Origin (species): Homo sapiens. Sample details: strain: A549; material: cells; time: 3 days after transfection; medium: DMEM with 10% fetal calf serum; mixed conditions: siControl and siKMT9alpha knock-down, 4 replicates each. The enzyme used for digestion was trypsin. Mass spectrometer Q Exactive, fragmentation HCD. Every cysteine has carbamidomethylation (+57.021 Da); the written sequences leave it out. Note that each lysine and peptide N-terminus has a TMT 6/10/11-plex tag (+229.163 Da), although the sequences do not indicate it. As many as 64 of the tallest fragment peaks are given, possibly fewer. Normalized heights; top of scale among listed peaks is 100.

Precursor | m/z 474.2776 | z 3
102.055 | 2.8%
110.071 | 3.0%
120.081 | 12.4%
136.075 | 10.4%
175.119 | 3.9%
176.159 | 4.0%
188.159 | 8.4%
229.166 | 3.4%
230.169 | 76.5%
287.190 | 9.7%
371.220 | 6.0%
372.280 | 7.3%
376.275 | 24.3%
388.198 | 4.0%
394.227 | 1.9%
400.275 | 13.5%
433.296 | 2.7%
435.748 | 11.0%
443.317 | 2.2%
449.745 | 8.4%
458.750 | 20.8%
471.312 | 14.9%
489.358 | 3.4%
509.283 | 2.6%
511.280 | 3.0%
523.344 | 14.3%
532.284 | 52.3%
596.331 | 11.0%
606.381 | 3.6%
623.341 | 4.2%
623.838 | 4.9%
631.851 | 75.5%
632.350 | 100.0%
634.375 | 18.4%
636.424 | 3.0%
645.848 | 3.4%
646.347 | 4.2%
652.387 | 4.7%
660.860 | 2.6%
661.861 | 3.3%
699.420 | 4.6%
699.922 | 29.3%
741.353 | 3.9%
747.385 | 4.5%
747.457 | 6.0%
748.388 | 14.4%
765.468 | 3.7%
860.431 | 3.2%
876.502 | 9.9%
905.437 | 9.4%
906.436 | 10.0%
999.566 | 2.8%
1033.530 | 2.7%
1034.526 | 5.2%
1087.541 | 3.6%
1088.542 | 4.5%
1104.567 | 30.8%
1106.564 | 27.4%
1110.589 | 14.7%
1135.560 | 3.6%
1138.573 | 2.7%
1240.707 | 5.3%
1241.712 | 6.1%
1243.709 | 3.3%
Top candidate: GIAYIEFK, carrying a sodium ion in place of a proton (+21.982 Da) at an undetermined site 90%
Protein match: Nucleolin (NCL, P19338)
Organism: Homo sapiens
What each peak is: 120.081 [Imm-F], 136.075 [Imm-Y], 230.169 [cleaved tag], 287.190 [b1+], 372.280 [a2+], 376.275 [y1+], 394.227 [y4++], 400.275 [b2+], 443.317 [a3+], 471.312 [b3+], 511.280 [y6++], 523.344 [y2+], 606.381 [a4+], 634.375 [b4+], 747.457 [b5+]